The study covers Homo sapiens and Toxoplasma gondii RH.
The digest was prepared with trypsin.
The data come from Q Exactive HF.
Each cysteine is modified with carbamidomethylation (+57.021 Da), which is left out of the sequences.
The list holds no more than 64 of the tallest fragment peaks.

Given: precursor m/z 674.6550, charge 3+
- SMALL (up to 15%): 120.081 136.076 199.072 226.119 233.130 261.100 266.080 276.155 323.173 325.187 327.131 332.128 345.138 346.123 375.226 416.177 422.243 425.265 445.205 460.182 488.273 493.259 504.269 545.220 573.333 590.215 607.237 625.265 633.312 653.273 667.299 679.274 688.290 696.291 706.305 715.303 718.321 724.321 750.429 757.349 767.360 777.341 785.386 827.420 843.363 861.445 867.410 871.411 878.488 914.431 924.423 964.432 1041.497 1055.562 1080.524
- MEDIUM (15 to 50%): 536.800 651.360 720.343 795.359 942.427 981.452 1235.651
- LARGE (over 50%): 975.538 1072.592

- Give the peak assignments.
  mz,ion
276.16,y2 +EK
375.23,y3 +V
504.27,y4 +E
633.31,y5 +E
720.34,y6 +S
867.41,y7 +F
981.45,y8 +N
1080.52,y9 +V
493.26,b5
724.32,b7 +CA
795.36,b8 +A
942.43,b9 +F
1041.50,b10 +V
964.43,y8-NH3
706.31,b7-H2O
777.34,b8-H2O
924.42,b9-H2O
767.36,a8
914.43,a9
346.12,internal-SEE
120.08,imm(F)

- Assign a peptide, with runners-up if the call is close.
  #1 VQGHACAAFVNFSEEVEK, probability 99%
Probable second peptide in the scan: DTQAEMIYPPQVPEHLR (3+), giving b4 416.18, y3 425.27, b5 545.22, y5 651.36, y6 750.43, y7 878.49, y8 975.54, y9 1072.59, y10 1235.65